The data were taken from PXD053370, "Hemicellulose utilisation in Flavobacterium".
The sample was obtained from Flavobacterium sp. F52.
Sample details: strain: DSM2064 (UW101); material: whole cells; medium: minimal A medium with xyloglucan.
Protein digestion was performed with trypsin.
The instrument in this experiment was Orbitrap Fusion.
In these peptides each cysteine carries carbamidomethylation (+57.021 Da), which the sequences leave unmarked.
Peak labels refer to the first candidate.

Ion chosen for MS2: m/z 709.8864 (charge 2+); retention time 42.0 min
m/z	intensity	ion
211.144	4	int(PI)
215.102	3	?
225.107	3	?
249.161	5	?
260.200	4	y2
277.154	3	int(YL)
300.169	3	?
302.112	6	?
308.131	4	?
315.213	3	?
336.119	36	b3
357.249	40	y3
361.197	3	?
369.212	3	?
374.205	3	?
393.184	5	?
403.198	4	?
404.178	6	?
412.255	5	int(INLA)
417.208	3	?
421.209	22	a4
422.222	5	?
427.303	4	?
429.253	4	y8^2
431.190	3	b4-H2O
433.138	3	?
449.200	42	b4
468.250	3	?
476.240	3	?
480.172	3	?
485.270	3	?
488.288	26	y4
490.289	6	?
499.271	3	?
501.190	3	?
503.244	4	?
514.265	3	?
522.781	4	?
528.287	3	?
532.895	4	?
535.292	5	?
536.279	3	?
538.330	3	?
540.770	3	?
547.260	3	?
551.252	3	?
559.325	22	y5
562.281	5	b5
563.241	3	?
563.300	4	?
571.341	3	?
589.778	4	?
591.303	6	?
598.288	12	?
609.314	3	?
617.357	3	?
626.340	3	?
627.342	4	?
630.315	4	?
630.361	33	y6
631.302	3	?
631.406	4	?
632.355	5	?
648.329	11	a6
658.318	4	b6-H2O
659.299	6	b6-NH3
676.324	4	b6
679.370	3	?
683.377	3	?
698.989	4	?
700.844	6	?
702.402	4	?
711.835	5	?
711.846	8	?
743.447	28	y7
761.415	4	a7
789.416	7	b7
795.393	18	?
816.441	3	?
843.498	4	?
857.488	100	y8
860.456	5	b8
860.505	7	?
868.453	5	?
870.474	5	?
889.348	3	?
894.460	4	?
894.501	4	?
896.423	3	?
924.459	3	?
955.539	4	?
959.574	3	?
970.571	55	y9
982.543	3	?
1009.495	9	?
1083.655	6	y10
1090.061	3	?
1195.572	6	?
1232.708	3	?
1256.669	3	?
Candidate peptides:
1) GDYLINLAAMPIK 0.99
PTMs: none | Elemental formula: C65H107N15O18S | Precursor mass error: -4.0 ppm | Observed mass: 1417.758 Da